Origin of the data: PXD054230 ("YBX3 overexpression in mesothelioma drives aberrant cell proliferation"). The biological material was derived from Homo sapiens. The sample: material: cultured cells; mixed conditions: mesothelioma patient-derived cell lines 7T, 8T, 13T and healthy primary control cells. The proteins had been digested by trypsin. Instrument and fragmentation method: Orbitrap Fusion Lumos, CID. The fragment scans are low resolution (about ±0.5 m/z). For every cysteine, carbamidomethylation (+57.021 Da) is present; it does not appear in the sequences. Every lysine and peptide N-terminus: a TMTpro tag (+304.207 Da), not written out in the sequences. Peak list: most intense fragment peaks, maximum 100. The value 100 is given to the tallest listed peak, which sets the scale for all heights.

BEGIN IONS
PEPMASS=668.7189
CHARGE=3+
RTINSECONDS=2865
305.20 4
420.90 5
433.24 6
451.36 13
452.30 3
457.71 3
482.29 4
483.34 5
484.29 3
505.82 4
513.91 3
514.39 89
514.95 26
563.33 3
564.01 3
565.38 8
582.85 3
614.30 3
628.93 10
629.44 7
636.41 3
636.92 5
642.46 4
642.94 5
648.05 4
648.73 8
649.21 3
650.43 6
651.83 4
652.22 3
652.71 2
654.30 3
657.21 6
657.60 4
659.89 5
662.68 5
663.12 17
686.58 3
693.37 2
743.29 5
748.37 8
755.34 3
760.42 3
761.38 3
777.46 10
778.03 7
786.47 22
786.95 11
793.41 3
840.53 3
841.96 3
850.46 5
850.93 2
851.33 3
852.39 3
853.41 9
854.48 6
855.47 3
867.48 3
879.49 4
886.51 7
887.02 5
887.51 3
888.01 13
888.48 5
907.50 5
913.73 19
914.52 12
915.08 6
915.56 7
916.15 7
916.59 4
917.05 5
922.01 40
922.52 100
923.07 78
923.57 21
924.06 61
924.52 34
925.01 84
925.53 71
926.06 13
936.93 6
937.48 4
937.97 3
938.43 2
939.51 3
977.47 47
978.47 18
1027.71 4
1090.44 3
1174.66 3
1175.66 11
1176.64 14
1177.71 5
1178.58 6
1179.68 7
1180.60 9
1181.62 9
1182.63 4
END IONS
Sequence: QSVENDIHGLRK (prob. 99%)
Calculated monoisotopic mass: 2003.1409 Da
Bonds covered: 5 of 11
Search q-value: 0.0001
Taxon: Homo sapiens
Measured neutral mass: 2003.135 Da
Fragment assignments: 514.39 y6^2+; 977.47 b6; 786.47 y11^2+; 978.47 b6 13C; 663.12 parent-H2O^3+; 451.36 y1; 777.46 y4 or b11^2+; 628.93 y8^2+; 748.37 b4; 1027.71 y6; 452.30 y1 13C; 1090.44 b7